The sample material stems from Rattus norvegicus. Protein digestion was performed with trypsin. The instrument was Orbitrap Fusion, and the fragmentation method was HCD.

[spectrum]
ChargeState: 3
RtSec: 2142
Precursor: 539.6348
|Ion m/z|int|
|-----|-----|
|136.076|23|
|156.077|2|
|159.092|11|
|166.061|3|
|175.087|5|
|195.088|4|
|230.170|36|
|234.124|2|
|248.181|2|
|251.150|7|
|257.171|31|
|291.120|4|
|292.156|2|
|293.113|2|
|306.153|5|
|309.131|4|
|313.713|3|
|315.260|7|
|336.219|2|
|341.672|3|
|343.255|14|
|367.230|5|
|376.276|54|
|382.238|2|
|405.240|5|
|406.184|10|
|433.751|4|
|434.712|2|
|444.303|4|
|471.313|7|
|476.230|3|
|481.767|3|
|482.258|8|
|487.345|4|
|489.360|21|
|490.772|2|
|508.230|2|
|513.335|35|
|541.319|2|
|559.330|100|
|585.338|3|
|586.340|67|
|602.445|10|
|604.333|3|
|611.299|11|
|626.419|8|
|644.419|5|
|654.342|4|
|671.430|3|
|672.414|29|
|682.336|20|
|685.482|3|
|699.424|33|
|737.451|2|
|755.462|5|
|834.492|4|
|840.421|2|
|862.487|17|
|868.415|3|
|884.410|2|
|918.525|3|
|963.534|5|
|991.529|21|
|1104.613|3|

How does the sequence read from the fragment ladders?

The precursor ion at m/z 539.6348 carries charge 3+, so its neutral mass is 1615.883 Da.

y series, read from the C-terminus, starting from water plus a proton (19.018):
y1 376.276: +357.258 = K(+229.16)
y2 489.360: +113.084 = L/I
y3 602.445: +113.085 = L/I
Final y -> MH+: 1014.44 = unidentified residues

With a proton (1.007) as the starting point, the b ladder from the N-terminus reads:
b1 367.230: +366.223 = H with the terminal +229.16
b2 482.258: +115.028 = D
b3 611.299: +129.041 = E
b4 682.336: +71.037 = A
b5 868.415: +186.079 = W

The complement of y 602.445 lies 147.04 from b 868.415: M(+15.99)

The matched peptide reads (tmt)-HDEAWM(ox)ILK(tmt) and has a calculated mass of 1615.880 Da. The ladders do not distinguish L from I.

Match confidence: secure, 99%
Annotated peaks:
159.092,imm. W
230.170,intact tag
306.153,b3(2+)
341.672,b4(2+)
367.230,b1
376.276,y1
434.712,b5(2+)
482.258,b2
489.360,y2
508.230,b6(2+)
602.445,y3
611.299,b3
654.342,a4
682.336,b4
685.482,y4-CH4SO
840.421,a5
868.415,b5
918.525,y5-NH3